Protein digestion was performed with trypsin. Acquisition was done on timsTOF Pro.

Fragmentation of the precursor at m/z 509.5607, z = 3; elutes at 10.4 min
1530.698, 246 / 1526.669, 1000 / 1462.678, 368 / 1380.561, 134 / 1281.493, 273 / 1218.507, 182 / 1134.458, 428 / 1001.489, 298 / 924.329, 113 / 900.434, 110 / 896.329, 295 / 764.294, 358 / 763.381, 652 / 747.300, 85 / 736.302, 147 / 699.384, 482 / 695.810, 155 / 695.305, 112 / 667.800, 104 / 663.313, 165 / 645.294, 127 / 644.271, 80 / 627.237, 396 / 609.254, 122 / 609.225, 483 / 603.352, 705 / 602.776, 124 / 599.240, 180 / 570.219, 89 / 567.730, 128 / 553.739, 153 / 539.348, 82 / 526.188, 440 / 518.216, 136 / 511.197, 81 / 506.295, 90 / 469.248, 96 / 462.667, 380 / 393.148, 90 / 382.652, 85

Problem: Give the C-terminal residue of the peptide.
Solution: K, that is, lysine.

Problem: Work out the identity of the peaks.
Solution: y4 = 506.295 | y5 +P = 603.352 | y6 +C(cam) = 763.381 | y7 +H = 900.434 | y8 +T = 1001.489 | y12++ = 695.305 | b5 = 526.188 | b6 +T = 627.237 | b7 +H = 764.294 | b7++ = 382.652 | b8 +C(cam) = 924.329 | b8++ = 462.667 | b9++ +P = 511.197 | b10 +L = 1134.458 | b10++ = 567.730 | b11 +M(ox) = 1281.493 | b12 +V = 1380.561 | y6-CH4SO = 699.384 | y12-CH4SO++ = 663.313 | b4-H2O = 393.148 | b6-H2O = 609.225 | a6 = 599.240 | a7 = 736.302 | a8 = 896.329 | p = 1526.669 | y12++ iso1 = 695.810

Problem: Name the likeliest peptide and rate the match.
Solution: HGESDTHC(cam)PLM(ox)VK, 99%

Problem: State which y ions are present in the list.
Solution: y4, y5, y6, y7, y8 and y12.